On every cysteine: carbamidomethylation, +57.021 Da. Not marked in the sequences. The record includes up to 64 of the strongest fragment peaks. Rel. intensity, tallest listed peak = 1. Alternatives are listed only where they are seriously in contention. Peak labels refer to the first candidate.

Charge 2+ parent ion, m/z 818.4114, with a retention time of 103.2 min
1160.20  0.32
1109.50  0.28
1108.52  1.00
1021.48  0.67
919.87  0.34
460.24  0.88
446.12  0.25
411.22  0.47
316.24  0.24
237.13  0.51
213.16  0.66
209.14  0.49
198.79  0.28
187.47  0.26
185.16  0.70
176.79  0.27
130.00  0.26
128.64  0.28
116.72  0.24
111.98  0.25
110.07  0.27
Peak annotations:
460.24	y4
1021.48	y9
1108.52	y10 +S
213.16	b2 +VL
411.22	b4-H2O
185.16	a2
Best candidate: VLESVSPEYTAPESK
Reliability: 0.90
PTMs: none
Calculated monoisotopic mass: 1634.8039 Da
Precursor mass error: +2.6 ppm
Share of listed intensity explained: 49%
Bonds covered: 4 of 14
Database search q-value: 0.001
Measured neutral mass: 1634.808 Da
Stretches of unproven order: V1-L2, E3-V5, P7-A11, P12-K15

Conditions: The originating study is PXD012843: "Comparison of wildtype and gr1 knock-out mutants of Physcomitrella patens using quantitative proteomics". The sample was obtained from Physcomitrium patens. The sample: material: protonema; treatment: low light; mixed genotypes: wild type background (plastid roGFP2 sensor line) and gr1 knockout. The proteins were cleaved with trypsin. Precursors were fragmented using HCD; instrument: Q Exactive.